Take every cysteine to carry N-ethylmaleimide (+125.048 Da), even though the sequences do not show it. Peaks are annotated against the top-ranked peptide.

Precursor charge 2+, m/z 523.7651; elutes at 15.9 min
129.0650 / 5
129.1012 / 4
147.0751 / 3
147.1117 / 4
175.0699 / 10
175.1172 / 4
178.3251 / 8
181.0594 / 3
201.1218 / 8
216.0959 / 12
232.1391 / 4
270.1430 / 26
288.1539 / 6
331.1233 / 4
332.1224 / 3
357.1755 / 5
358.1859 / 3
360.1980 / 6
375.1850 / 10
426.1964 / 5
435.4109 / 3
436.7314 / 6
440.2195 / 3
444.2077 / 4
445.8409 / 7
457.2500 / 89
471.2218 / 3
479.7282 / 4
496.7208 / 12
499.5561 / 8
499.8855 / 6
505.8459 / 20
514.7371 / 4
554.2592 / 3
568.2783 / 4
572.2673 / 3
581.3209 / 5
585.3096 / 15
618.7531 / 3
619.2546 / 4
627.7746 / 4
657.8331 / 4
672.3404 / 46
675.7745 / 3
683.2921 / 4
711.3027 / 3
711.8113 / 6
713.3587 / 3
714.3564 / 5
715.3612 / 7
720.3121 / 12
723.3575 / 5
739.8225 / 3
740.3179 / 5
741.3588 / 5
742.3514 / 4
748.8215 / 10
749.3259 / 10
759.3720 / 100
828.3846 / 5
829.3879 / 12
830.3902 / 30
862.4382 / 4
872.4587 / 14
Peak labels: 129.0650 = int(GA), 147.0751 = a2, 175.0699 = b2, 175.1172 = y1, 201.1218 = int(SI), 216.0959 = int(SQ), 232.1391 = y2, 270.1430 = b3-H2O, 288.1539 = b3, 357.1755 = b4-H2O, 360.1980 = y4, 375.1850 = b4, 436.7314 = y9²⁺, 440.2195 = y5-NH3, 444.2077 = b5-H2O, 457.2500 = y5, 568.2783 = y6-NH3, 572.2673 = b6-H2O, 585.3096 = y6, 672.3404 = y7, 741.3588 = y8-H2O, 742.3514 = y8-NH3, 759.3720 = y8, 872.4587 = y9
Candidate: SSISSQPGAGR (99%)
Chemical formula: C41H71N15O17
Explained intensity: 61%
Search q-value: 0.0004
Precursor neutral mass: 1045.516 Da

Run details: The study covers Yarrowia lipolytica and Rhodotorula toruloides. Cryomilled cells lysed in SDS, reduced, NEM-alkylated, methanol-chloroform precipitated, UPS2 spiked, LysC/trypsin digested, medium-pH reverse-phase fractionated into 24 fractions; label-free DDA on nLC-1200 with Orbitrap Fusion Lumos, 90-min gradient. Recorded for this sample: strain: IFO0880; material: cells; method: label-free data-dependent acquisition, Orbitrap Fusion Lumos. The digest was prepared with trypsin. Which fragmentation method? HCD.